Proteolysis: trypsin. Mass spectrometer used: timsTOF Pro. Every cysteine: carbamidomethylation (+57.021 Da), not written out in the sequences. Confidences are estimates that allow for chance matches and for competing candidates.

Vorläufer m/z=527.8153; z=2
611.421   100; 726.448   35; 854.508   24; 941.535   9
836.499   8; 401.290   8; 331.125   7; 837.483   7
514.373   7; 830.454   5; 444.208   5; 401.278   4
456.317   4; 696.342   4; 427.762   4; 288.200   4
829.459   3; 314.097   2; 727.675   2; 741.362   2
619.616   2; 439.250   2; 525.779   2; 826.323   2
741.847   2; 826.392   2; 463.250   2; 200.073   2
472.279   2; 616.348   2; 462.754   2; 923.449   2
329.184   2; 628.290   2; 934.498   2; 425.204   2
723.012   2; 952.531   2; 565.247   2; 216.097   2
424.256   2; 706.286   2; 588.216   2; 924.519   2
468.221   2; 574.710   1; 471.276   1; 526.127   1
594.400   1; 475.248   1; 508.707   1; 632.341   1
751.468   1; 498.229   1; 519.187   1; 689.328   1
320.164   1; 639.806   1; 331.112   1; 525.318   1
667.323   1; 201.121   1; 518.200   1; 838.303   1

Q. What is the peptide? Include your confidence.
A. LSQDPLIIR (high)

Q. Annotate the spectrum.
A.
201.12  b2
216.10  SQ internal
288.20  y2
329.18  b3
331.13  SQD internal
401.29  y3
427.76  y7++
444.21  b4
462.75  y8-NH3++
471.28  y8++
514.37  y4
594.40  y5-NH3
611.42  y5
726.45  y6
836.50  y7-H2O
837.48  y7-NH3
854.51  y7
924.52  y8-NH3
941.54  y8

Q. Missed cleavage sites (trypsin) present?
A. The peptide contains none.

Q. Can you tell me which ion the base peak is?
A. The peak at m/z 611.421 belongs to y5, i.e. the last 5 residues (PLIIR), charge 1+.